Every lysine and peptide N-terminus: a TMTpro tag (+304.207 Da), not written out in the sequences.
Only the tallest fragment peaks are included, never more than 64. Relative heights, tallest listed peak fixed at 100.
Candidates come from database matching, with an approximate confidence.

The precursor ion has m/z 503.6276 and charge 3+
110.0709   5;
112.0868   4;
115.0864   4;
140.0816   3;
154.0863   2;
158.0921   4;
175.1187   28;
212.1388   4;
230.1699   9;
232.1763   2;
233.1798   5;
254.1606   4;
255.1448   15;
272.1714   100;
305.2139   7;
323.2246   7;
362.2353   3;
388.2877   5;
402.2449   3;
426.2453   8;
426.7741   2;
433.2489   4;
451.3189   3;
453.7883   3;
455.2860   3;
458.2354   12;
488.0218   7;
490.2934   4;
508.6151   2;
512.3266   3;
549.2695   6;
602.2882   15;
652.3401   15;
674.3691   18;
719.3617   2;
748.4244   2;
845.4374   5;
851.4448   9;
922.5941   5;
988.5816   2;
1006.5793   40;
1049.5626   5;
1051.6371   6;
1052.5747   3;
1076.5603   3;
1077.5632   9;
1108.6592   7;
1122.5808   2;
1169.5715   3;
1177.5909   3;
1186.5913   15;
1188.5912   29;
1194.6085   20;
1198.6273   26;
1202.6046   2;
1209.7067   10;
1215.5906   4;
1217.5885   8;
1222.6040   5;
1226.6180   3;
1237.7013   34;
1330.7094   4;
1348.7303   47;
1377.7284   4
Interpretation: GQKEGEPR
P(correct): 99%
PTMs: only the fixed ones | Error: +0.4 ppm | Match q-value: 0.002 | From protein: Plastin-3 (Pls3, Q99K51) | Location: 313-320 | Species: Mus musculus | Observed mass: 1507.861 Da | Residues the ladder does not order: none
Annotated peaks: 175.1187 y1, 272.1714 y2, 458.2354 y4, 362.2353 b1, 490.2934 b2, 922.5941 b3, 1051.6371 b4, 1108.6592 b5, 1237.7013 b6, 158.0921 y1-17, 254.1606 y2-18, 255.1448 y2-17, 1209.7067 a6, 112.0868 immonium R-17, 305.2139 tag ion

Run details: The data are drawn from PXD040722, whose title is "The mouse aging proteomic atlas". Taxon: Mus musculus. Sample details: strain: C57BL/6J; genotype: wild type; mixed in run: ages 6, 15, 24 and 30 months. The peptides come from proteins digested with trypsin. The peptides were measured on Orbitrap Fusion Lumos.